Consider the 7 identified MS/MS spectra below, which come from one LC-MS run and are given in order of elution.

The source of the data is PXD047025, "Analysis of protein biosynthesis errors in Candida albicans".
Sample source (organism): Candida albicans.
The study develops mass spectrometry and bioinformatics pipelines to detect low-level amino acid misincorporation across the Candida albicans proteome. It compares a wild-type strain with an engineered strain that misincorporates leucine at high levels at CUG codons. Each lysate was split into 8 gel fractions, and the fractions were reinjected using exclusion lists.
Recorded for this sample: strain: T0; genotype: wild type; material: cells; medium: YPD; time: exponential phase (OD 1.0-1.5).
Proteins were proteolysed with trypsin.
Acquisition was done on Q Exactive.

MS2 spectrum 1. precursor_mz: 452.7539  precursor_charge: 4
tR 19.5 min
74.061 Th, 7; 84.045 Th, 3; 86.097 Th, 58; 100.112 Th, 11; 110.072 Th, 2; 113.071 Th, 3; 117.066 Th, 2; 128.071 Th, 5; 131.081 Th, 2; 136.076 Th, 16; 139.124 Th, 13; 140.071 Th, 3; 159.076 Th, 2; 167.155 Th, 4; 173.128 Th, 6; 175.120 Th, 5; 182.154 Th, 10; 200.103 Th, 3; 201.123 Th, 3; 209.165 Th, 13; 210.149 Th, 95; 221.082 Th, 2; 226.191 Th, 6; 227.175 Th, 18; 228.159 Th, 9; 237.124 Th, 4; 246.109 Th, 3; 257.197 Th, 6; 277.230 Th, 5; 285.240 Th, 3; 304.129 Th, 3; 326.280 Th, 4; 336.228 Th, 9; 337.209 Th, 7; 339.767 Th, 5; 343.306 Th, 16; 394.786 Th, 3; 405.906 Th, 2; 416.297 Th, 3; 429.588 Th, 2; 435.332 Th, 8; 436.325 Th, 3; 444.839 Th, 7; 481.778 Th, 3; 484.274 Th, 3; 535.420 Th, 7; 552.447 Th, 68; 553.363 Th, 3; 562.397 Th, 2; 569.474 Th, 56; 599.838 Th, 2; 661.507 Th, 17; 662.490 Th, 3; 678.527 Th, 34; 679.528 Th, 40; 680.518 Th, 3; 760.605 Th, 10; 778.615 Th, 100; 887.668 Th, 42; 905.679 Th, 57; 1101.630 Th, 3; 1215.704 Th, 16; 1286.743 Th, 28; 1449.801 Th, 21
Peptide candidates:
1) LSGTYAPRPSAGPHKLR - 99%
Mass error: +0.7 ppm
Marked peaks:
74.061 Th, 7 immonium T; 84.045 Th, 3 ?; 86.097 Th, 58 immonium L/I; 100.112 Th, 11 ?; 110.072 Th, 2 immonium H; 113.071 Th, 3 ?; 117.066 Th, 2 ?; 128.071 Th, 5 ?; 131.081 Th, 2 ?; 136.076 Th, 16 immonium Y; 139.124 Th, 13 ?; 140.071 Th, 3 ?; 159.076 Th, 2 ?; 167.155 Th, 4 ?; 173.128 Th, 6 a2; 175.120 Th, 5 y1; 182.154 Th, 10 ?; 200.103 Th, 3 ?; 201.123 Th, 3 b2; 209.165 Th, 13 ?; 210.149 Th, 95 ?; 221.082 Th, 2 ?; 226.191 Th, 6 ?; 227.175 Th, 18 ?; 228.159 Th, 9 ?; 237.124 Th, 4 ?; 246.109 Th, 3 ?; 257.197 Th, 6 ?; 277.230 Th, 5 ?; 285.240 Th, 3 ?; 304.129 Th, 3 ?; 326.280 Th, 4 ?; 336.228 Th, 9 ?; 337.209 Th, 7 ?; 339.767 Th, 5 ?; 343.306 Th, 16 ?; 394.786 Th, 3 ?; 405.906 Th, 2 y11^3+; 416.297 Th, 3 y3; 429.588 Th, 2 y12^3+; 435.332 Th, 8 ?; 436.325 Th, 3 ?; 444.839 Th, 7 ?; 481.778 Th, 3 y9^2+; 484.274 Th, 3 ?; 535.420 Th, 7 ?; 552.447 Th, 68 ?; 553.363 Th, 3 y4; 562.397 Th, 2 ?; 569.474 Th, 56 ?; 599.838 Th, 2 y11-NH3^2+; 661.507 Th, 17 ?; 662.490 Th, 3 ?; 678.527 Th, 34 ?; 679.528 Th, 40 ?; 680.518 Th, 3 ?; 760.605 Th, 10 ?; 778.615 Th, 100 ?; 887.668 Th, 42 ?; 905.679 Th, 57 ?; 1101.630 Th, 3 y10-NH3; 1215.704 Th, 16 y11; 1286.743 Th, 28 y12; 1449.801 Th, 21 y13

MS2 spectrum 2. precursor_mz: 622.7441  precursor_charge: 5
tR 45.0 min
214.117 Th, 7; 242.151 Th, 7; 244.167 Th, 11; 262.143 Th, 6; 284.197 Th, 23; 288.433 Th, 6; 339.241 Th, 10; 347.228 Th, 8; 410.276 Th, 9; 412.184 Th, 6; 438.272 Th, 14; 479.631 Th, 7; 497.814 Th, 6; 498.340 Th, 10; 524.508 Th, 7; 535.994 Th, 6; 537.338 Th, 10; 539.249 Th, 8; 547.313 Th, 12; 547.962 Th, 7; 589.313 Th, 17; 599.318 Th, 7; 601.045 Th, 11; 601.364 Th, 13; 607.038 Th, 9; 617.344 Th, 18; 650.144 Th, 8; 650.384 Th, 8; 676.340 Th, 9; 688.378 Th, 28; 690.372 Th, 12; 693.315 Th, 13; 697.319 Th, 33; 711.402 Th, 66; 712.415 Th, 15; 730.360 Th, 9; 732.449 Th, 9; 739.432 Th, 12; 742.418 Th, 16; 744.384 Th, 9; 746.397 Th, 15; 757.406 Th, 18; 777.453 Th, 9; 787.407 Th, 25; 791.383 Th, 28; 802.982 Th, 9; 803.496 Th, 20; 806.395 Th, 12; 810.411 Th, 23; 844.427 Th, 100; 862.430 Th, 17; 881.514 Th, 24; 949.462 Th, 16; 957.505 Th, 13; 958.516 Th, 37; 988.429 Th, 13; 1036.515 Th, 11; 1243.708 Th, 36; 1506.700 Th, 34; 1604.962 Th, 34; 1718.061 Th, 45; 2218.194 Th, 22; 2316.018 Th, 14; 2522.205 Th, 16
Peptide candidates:
1) ARLGTLVHKKTSAVAALTEVNSADEAELSK - 90%
Mass error: +2.0 ppm
Marked peaks:
214.117 Th, 7 ?; 242.151 Th, 7 ?; 244.167 Th, 11 ?; 262.143 Th, 6 ?; 284.197 Th, 23 ?; 288.433 Th, 6 ?; 339.241 Th, 10 ?; 347.228 Th, 8 y3; 410.276 Th, 9 ?; 412.184 Th, 6 ?; 438.272 Th, 14 ?; 479.631 Th, 7 ?; 497.814 Th, 6 ?; 498.340 Th, 10 ?; 524.508 Th, 7 ?; 535.994 Th, 6 ?; 537.338 Th, 10 ?; 539.249 Th, 8 ?; 547.313 Th, 12 y5; 547.962 Th, 7 ?; 589.313 Th, 17 ?; 599.318 Th, 7 ?; 601.045 Th, 11 ?; 601.364 Th, 13 ?; 607.038 Th, 9 b18^3+; 617.344 Th, 18 ?; 650.144 Th, 8 ?; 650.384 Th, 8 ?; 676.340 Th, 9 y6; 688.378 Th, 28 ?; 690.372 Th, 12 ?; 693.315 Th, 13 ?; 697.319 Th, 33 ?; 711.402 Th, 66 ?; 712.415 Th, 15 ?; 730.360 Th, 9 ?; 732.449 Th, 9 ?; 739.432 Th, 12 ?; 742.418 Th, 16 ?; 744.384 Th, 9 y14-H2O^2+; 746.397 Th, 15 ?; 757.406 Th, 18 ?; 777.453 Th, 9 ?; 787.407 Th, 25 ?; 791.383 Th, 28 y7; 802.982 Th, 9 b16^2+; 803.496 Th, 20 ?; 806.395 Th, 12 ?; 810.411 Th, 23 ?; 844.427 Th, 100 ?; 862.430 Th, 17 y8; 881.514 Th, 24 ?; 949.462 Th, 16 y9; 957.505 Th, 13 ?; 958.516 Th, 37 ?; 988.429 Th, 13 ?; 1036.515 Th, 11 ?; 1243.708 Th, 36 ?; 1506.700 Th, 34 ?; 1604.962 Th, 34 b16; 1718.061 Th, 45 b17; 2218.194 Th, 22 ?; 2316.018 Th, 14 ?; 2522.205 Th, 16 ?

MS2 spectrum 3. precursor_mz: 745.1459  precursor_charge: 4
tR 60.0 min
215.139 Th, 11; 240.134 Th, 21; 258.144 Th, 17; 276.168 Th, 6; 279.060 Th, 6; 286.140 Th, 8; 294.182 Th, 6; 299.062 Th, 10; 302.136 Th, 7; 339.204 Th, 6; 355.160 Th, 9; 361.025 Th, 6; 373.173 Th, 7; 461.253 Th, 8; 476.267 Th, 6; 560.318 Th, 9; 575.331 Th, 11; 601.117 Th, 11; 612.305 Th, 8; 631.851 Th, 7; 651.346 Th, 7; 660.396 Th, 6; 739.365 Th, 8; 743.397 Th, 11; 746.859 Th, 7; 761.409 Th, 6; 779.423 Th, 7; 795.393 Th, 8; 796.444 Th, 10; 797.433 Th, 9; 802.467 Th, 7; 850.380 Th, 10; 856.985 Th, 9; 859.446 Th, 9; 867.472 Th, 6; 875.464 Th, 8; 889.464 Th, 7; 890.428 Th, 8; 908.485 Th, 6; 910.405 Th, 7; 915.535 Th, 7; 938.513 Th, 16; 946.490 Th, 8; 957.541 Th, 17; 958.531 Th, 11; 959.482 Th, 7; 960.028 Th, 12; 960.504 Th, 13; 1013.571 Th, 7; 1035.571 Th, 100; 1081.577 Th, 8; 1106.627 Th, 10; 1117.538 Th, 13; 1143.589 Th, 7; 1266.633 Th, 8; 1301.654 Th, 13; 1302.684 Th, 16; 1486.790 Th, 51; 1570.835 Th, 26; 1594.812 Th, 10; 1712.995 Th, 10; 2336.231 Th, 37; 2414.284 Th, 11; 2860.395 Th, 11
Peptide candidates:
1) GLSVDAVSAANSGHPGAPLGLAPAAHVVWQK - 90%
Mass error: -0.8 ppm
Marked peaks:
215.139 Th, 11 ?; 240.134 Th, 21 b3-H2O; 258.144 Th, 17 b3; 276.168 Th, 6 ?; 279.060 Th, 6 ?; 286.140 Th, 8 internal VDA; 294.182 Th, 6 ?; 299.062 Th, 10 ?; 302.136 Th, 7 internal SVD; 339.204 Th, 6 b4-H2O; 355.160 Th, 9 ?; 361.025 Th, 6 ?; 373.173 Th, 7 internal SVDA; 461.253 Th, 8 y3; 476.267 Th, 6 ?; 560.318 Th, 9 y4; 575.331 Th, 11 internal PAAHVV; 601.117 Th, 11 ?; 612.305 Th, 8 ?; 631.851 Th, 7 ?; 651.346 Th, 7 ?; 660.396 Th, 6 ?; 739.365 Th, 8 ?; 743.397 Th, 11 ?; 746.859 Th, 7 ?; 761.409 Th, 6 ?; 779.423 Th, 7 y24^3+; 795.393 Th, 8 ?; 796.444 Th, 10 y6; 797.433 Th, 9 ?; 802.467 Th, 7 ?; 850.380 Th, 10 ?; 856.985 Th, 9 ?; 859.446 Th, 9 ?; 867.472 Th, 6 y7; 875.464 Th, 8 ?; 889.464 Th, 7 ?; 890.428 Th, 8 ?; 908.485 Th, 6 ?; 910.405 Th, 7 ?; 915.535 Th, 7 ?; 938.513 Th, 16 y8; 946.490 Th, 8 ?; 957.541 Th, 17 ?; 958.531 Th, 11 ?; 959.482 Th, 7 ?; 960.028 Th, 12 ?; 960.504 Th, 13 ?; 1013.571 Th, 7 ?; 1035.571 Th, 100 y9; 1081.577 Th, 8 ?; 1106.627 Th, 10 y10; 1117.538 Th, 13 ?; 1143.589 Th, 7 ?; 1266.633 Th, 8 ?; 1301.654 Th, 13 ?; 1302.684 Th, 16 y27-NH3^2+; 1486.790 Th, 51 ?; 1570.835 Th, 26 ?; 1594.812 Th, 10 ?; 1712.995 Th, 10 ?; 2336.231 Th, 37 y24; 2414.284 Th, 11 ?; 2860.395 Th, 11 ?

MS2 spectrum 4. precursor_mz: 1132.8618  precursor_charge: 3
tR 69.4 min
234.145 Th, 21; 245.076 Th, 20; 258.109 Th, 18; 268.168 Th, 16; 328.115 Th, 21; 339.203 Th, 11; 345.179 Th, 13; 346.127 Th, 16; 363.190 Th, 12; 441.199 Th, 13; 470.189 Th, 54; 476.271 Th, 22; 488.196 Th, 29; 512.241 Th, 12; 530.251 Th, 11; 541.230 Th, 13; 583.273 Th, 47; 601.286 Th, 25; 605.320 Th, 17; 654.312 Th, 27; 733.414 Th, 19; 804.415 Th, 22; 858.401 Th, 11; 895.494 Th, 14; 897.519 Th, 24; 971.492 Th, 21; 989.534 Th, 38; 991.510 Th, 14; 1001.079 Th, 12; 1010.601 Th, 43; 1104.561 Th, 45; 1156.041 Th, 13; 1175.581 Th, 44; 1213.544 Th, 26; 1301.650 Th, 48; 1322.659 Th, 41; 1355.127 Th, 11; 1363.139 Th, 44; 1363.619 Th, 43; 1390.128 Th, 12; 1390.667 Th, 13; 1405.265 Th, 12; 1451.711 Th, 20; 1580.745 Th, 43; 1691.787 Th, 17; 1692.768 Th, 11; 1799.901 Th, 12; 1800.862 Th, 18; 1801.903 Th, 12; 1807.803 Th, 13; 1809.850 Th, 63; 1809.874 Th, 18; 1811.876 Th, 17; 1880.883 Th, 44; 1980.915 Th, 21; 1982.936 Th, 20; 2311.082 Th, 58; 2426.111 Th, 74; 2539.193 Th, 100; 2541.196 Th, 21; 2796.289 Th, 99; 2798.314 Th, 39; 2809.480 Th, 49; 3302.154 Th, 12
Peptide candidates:
1) AADETIAWLDSNQTATQEEFADQQKELESK - 99%
Mass error: -0.2 ppm
Marked peaks:
234.145 Th, 21 y2; 245.076 Th, 20 internal DE; 258.109 Th, 18 b3; 268.168 Th, 16 ?; 328.115 Th, 21 internal DET-H2O; 339.203 Th, 11 ?; 345.179 Th, 13 y3-H2O; 346.127 Th, 16 internal DET; 363.190 Th, 12 y3; 441.199 Th, 13 ?; 470.189 Th, 54 b5-H2O; 476.271 Th, 22 y4; 488.196 Th, 29 b5; 512.241 Th, 12 ?; 530.251 Th, 11 ?; 541.230 Th, 13 ?; 583.273 Th, 47 b6-H2O; 601.286 Th, 25 b6; 605.320 Th, 17 y5; 654.312 Th, 27 b7-H2O; 733.414 Th, 19 y6; 804.415 Th, 22 ?; 858.401 Th, 11 b8; 895.494 Th, 14 ?; 897.519 Th, 24 ?; 971.492 Th, 21 b9; 989.534 Th, 38 y8; 991.510 Th, 14 ?; 1001.079 Th, 12 ?; 1010.601 Th, 43 ?; 1104.561 Th, 45 y9; 1156.041 Th, 13 y20^2+; 1175.581 Th, 44 y10; 1213.544 Th, 26 y21^2+; 1301.650 Th, 48 ?; 1322.659 Th, 41 y11; 1355.127 Th, 11 ?; 1363.139 Th, 44 y23^2+; 1363.619 Th, 43 ?; 1390.128 Th, 12 y24-NH3^2+; 1390.667 Th, 13 ?; 1405.265 Th, 12 ?; 1451.711 Th, 20 y12; 1580.745 Th, 43 y13; 1691.787 Th, 17 y14-NH3; 1692.768 Th, 11 ?; 1799.901 Th, 12 ?; 1800.862 Th, 18 ?; 1801.903 Th, 12 ?; 1807.803 Th, 13 ?; 1809.850 Th, 63 y15; 1809.874 Th, 18 ?; 1811.876 Th, 17 ?; 1880.883 Th, 44 y16; 1980.915 Th, 21 ?; 1982.936 Th, 20 ?; 2311.082 Th, 58 y20; 2426.111 Th, 74 y21; 2539.193 Th, 100 y22; 2541.196 Th, 21 ?; 2796.289 Th, 99 y24; 2798.314 Th, 39 ?; 2809.480 Th, 49 ?; 3302.154 Th, 12 ?

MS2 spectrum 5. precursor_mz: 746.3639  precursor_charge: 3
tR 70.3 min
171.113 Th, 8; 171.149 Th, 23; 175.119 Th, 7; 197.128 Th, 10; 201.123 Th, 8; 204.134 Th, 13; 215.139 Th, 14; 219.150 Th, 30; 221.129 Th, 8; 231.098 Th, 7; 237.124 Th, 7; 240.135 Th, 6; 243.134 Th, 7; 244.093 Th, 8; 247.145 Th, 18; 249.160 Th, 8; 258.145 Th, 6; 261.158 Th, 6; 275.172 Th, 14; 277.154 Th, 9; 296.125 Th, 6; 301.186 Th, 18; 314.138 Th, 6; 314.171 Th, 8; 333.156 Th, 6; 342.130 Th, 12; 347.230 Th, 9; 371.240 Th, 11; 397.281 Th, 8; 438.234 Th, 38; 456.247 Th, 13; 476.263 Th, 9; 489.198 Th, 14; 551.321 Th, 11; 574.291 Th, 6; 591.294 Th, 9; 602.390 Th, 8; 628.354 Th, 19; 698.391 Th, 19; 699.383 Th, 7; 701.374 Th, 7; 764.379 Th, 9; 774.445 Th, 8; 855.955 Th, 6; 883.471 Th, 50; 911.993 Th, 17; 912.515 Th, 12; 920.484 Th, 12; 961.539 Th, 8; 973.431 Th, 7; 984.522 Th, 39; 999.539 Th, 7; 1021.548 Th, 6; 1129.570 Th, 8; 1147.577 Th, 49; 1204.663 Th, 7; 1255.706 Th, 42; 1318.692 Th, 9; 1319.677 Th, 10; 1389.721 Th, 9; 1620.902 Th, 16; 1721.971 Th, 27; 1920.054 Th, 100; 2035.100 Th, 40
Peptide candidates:
1) EETFIANEGVYTGQFIYAGK - 90%
Mass error: +0.5 ppm
Marked peaks:
171.113 Th, 8 ?; 171.149 Th, 23 ?; 175.119 Th, 7 ?; 197.128 Th, 10 ?; 201.123 Th, 8 ?; 204.134 Th, 13 y2; 215.139 Th, 14 ?; 219.150 Th, 30 ?; 221.129 Th, 8 ?; 231.098 Th, 7 a2; 237.124 Th, 7 ?; 240.135 Th, 6 ?; 243.134 Th, 7 ?; 244.093 Th, 8 ?; 247.145 Th, 18 ?; 249.160 Th, 8 ?; 258.145 Th, 6 y3-NH3; 261.158 Th, 6 ?; 275.172 Th, 14 y3; 277.154 Th, 9 ?; 296.125 Th, 6 ?; 301.186 Th, 18 ?; 314.138 Th, 6 ?; 314.171 Th, 8 ?; 333.156 Th, 6 internal GQF; 342.130 Th, 12 b3-H2O; 347.230 Th, 9 ?; 371.240 Th, 11 ?; 397.281 Th, 8 ?; 438.234 Th, 38 y4; 456.247 Th, 13 ?; 476.263 Th, 9 ?; 489.198 Th, 14 b4-H2O; 551.321 Th, 11 y5; 574.291 Th, 6 y10^2+; 591.294 Th, 9 ?; 602.390 Th, 8 ?; 628.354 Th, 19 ?; 698.391 Th, 19 y6; 699.383 Th, 7 ?; 701.374 Th, 7 ?; 764.379 Th, 9 ?; 774.445 Th, 8 ?; 855.955 Th, 6 ?; 883.471 Th, 50 y8; 911.993 Th, 17 ?; 912.515 Th, 12 ?; 920.484 Th, 12 ?; 961.539 Th, 8 ?; 973.431 Th, 7 b9-H2O; 984.522 Th, 39 y9; 999.539 Th, 7 ?; 1021.548 Th, 6 ?; 1129.570 Th, 8 y10-H2O; 1147.577 Th, 49 y10; 1204.663 Th, 7 ?; 1255.706 Th, 42 ?; 1318.692 Th, 9 ?; 1319.677 Th, 10 ?; 1389.721 Th, 9 ?; 1620.902 Th, 16 ?; 1721.971 Th, 27 ?; 1920.054 Th, 100 ?; 2035.100 Th, 40 ?

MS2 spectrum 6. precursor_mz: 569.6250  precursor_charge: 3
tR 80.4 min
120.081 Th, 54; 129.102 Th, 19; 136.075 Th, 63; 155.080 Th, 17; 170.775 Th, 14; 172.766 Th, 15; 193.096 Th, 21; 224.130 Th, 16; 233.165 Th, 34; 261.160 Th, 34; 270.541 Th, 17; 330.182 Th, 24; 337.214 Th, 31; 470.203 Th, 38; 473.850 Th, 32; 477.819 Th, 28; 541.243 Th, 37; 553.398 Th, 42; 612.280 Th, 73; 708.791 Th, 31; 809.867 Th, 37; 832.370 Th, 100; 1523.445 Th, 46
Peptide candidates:
1) LFSLFPGLGYAAC[Carbamidomethyl]YK - 90%
Mass error: -0.4 ppm
Marked peaks:
120.081 Th, 54 immonium F; 129.102 Th, 19 y1-H2O; 136.075 Th, 63 immonium Y; 155.080 Th, 17 internal PG; 170.775 Th, 14 ?; 172.766 Th, 15 ?; 193.096 Th, 21 ?; 224.130 Th, 16 ?; 233.165 Th, 34 a2; 261.160 Th, 34 b2; 270.541 Th, 17 ?; 330.182 Th, 24 b3-H2O; 337.214 Th, 31 ?; 470.203 Th, 38 y3; 473.850 Th, 32 ?; 477.819 Th, 28 ?; 541.243 Th, 37 y4; 553.398 Th, 42 ?; 612.280 Th, 73 y5; 708.791 Th, 31 ?; 809.867 Th, 37 ?; 832.370 Th, 100 y7; 1523.445 Th, 46 ?

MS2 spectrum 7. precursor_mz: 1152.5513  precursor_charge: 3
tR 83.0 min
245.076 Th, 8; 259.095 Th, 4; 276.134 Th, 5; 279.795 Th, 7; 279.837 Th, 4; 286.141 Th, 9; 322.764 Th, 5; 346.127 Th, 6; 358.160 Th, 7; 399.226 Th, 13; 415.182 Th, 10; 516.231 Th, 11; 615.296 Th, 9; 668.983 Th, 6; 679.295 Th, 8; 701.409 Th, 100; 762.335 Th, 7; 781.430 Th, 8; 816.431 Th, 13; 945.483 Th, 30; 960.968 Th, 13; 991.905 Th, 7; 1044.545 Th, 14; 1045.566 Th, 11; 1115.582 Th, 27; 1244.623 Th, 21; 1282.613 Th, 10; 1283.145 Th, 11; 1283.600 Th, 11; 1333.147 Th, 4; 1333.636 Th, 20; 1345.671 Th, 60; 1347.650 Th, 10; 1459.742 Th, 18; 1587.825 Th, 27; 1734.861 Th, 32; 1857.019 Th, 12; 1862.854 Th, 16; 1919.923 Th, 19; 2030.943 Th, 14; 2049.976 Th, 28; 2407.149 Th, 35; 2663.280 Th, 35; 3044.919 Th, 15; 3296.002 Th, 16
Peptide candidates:
1) LGLDETYTGVEEVEGEFELTEAVEDGPRPFK - 90%
Mass error: +0.5 ppm
Marked peaks:
245.076 Th, 8 internal DE; 259.095 Th, 4 ?; 276.134 Th, 5 ?; 279.795 Th, 7 ?; 279.837 Th, 4 ?; 286.141 Th, 9 internal GLD; 322.764 Th, 5 ?; 346.127 Th, 6 internal DET; 358.160 Th, 7 internal LDE; 399.226 Th, 13 b4; 415.182 Th, 10 internal GLDE; 516.231 Th, 11 ?; 615.296 Th, 9 ?; 668.983 Th, 6 ?; 679.295 Th, 8 ?; 701.409 Th, 100 y6; 762.335 Th, 7 ?; 781.430 Th, 8 ?; 816.431 Th, 13 y7; 945.483 Th, 30 y8; 960.968 Th, 13 y17^2+; 991.905 Th, 7 ?; 1044.545 Th, 14 y9; 1045.566 Th, 11 ?; 1115.582 Th, 27 y10; 1244.623 Th, 21 y11; 1282.613 Th, 10 ?; 1283.145 Th, 11 ?; 1283.600 Th, 11 ?; 1333.147 Th, 4 ?; 1333.636 Th, 20 ?; 1345.671 Th, 60 y12; 1347.650 Th, 10 ?; 1459.742 Th, 18 ?; 1587.825 Th, 27 ?; 1734.861 Th, 32 y15; 1857.019 Th, 12 ?; 1862.854 Th, 16 ?; 1919.923 Th, 19 ?; 2030.943 Th, 14 ?; 2049.976 Th, 28 y18; 2407.149 Th, 35 y21; 2663.280 Th, 35 ?; 3044.919 Th, 15 ?; 3296.002 Th, 16 ?